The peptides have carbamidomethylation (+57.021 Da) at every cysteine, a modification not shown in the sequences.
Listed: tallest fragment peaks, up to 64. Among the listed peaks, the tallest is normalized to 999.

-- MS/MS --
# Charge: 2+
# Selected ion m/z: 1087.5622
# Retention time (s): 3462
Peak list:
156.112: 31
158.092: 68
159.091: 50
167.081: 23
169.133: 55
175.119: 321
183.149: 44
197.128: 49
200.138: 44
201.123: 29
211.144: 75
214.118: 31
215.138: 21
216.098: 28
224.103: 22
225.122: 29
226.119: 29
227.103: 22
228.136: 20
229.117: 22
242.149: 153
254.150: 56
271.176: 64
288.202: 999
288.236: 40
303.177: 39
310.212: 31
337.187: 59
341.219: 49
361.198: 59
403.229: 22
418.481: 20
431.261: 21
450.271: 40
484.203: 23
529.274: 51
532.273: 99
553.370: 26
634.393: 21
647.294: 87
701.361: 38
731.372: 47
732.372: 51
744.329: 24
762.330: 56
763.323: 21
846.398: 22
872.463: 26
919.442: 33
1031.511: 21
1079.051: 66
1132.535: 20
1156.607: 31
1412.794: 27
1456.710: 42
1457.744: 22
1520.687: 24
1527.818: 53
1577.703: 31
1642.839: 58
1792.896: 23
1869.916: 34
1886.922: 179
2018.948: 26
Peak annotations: 175.119 y1 | 288.202 y2 | 403.229 y3 | 532.273 y4 | 647.294 y5 | 762.330 y6 | 211.144 b2 | 310.212 b3 | 1412.794 b13 | 1527.818 b14 | 1642.839 b15 | 1886.922 b17 | 158.092 y1-NH3 | 271.176 y2-NH3 | 450.271 b5-H2O | 634.393 b7-H2O | 183.149 a2 | 1079.051 prec-NH3^2+ | 169.133 internal-PV-CO | 197.128 internal-PV | 201.123 internal-DL-CO | 214.118 internal-VN | 215.138 internal-TI | 229.117 internal-DL | 254.150 internal-PVG
Ranked matches: {"LPVGTIAYLVNRDDDEDLR": "90%"}
Theoretical neutral mass: 2173.1015 Da
Share of listed intensity explained: 65%
Cleavages seen: 8 of 18
Precursor neutral mass: 2173.110 Da

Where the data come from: Peptides were generated by digestion with trypsin. The fragmentation method was HCD.